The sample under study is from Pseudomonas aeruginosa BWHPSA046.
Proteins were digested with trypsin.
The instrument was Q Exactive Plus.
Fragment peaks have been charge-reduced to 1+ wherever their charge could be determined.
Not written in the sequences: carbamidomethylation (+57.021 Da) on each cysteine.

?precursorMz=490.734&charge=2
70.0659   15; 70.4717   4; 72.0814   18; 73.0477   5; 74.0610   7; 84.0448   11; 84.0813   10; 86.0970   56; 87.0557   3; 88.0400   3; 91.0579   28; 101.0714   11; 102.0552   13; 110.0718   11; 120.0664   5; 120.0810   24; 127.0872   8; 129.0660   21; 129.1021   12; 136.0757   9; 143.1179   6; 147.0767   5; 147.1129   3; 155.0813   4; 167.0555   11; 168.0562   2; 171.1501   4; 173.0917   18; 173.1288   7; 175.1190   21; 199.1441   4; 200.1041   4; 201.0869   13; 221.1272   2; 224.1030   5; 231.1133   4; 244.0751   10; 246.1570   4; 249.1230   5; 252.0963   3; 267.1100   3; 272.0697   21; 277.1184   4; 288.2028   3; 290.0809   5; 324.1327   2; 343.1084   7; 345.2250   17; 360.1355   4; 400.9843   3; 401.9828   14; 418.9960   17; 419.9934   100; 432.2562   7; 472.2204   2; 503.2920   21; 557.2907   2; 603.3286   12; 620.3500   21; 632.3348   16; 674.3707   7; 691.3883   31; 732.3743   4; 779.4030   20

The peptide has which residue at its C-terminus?
R, arginine.

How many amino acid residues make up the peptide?
Peptide length = 8 residues.

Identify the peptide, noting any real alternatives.
ECAQFGIR (confident)

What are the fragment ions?
y1 at 175.1190; y2 at 288.2028; y3 at 345.2250; y5 at 620.3500; y6 at 691.3883; b2 at 290.0809; y5-NH3 at 603.3286; b2-H2O at 272.0697; b3-H2O at 343.1084; a1 at 102.0552; internal CAQ at 360.1355; immonium E-H2O at 84.0448; immonium L/I at 86.0970; immonium Q at 101.0714; immonium F at 120.0810

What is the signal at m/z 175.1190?
m/z 175.1190 is assigned as y1, that is, the last residue (R), charge 1+.

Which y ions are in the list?
y1, y2, y3, y5 and y6.

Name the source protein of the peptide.
3-oxoacyl-[acyl-carrier-protein] reductase FabG (fabG_3, A0A069PZQ4), residues 178 to 185 (not unique: other genes encoding it, 3).

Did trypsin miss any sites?
The peptide contains none.